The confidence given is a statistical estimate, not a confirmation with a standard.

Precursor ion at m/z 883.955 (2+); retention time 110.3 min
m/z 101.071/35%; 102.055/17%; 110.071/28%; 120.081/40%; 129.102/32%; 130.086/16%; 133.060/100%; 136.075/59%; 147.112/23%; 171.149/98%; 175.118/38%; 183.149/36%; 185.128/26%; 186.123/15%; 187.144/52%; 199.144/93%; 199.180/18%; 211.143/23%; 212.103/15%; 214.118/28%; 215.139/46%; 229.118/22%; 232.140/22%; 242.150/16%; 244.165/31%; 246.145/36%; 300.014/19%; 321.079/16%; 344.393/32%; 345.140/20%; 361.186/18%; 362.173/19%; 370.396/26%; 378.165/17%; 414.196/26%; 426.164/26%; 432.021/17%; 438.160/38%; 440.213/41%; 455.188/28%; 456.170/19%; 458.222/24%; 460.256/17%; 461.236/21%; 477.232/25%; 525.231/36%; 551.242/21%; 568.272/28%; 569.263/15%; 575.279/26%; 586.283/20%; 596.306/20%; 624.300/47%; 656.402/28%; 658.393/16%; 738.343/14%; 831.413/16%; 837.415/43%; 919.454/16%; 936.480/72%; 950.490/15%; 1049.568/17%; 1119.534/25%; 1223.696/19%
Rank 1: VVYDFVNVIQGDATLN
Confidence in the match: high, 99%
Mods: none
Explained intensity: 48%
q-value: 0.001
Precursor neutral mass: 1765.895 Da
Cleavage: one end was not made by the enzyme
Stretches of unproven order: Y3-D4, V6-N7, Q10-T14
Interpreted peaks:
101.071  Q immonium
120.081  F immonium
133.060  y1
136.075  Y immonium
171.149  a2
199.144  b2
229.118  y2-NH3
246.145  y2
345.140  int GDAT
361.186  int FVN
362.173  int DFV
378.165  int VYD
414.196  int IQGD
426.164  int YDF
460.256  int FVNV
477.232  b4
525.231  int VYDF
596.306  a5
624.300  b5
831.413  y8
837.415  b7
919.454  b8-NH3
936.480  b8
1049.568  b9

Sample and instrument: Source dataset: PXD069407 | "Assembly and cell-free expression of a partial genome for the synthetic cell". Sample conditions: material: cell-free expression reaction (PURE system); time: 16 h at 37 °C; extract: tryptic digest. Protein digestion was performed with trypsin. The peptides were measured on Q Exactive.